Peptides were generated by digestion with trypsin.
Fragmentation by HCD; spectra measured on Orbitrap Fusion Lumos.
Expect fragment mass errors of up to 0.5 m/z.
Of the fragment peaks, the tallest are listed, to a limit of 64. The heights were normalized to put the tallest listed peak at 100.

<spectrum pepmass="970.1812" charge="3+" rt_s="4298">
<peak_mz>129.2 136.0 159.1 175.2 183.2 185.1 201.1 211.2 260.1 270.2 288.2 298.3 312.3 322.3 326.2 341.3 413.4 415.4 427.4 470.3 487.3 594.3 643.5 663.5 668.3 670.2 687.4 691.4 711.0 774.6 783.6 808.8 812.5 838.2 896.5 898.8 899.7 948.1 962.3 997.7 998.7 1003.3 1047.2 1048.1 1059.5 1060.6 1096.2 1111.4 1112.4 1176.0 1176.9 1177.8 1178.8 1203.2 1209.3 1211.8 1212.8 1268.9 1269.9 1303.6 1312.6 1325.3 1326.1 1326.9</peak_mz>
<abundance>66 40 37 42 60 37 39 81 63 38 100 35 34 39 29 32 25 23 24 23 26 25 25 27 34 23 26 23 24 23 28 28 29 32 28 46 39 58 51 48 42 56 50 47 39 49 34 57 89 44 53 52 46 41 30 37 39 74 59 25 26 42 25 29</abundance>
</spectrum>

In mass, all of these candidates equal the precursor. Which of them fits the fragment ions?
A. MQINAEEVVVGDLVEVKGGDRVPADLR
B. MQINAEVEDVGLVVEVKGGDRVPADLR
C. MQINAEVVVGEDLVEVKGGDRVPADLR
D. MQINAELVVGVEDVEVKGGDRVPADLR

Final answer: A, MQINAEEVVVGDLVEVKGGDRVPADLR. Match counts for b and y ions: 18 for A, 14 for B, 14 for C and 14 for D.

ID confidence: almost certain
Identified fragments:
175.2	y1
260.1	b2
270.2	y2-H2O
288.2	y2
470.3	b4-NH3
487.3	b4
643.5	b12^2
670.2	y6 or b6-NH3
687.4	b6
812.5	y15^2
898.8	y17^2
948.1	y18^2
997.7	y19^2
1047.2	y20^2
1176.0	y22^2
1209.3	b23-H2O^2
1211.8	y23^2
1268.9	y24^2
1325.3	y25^2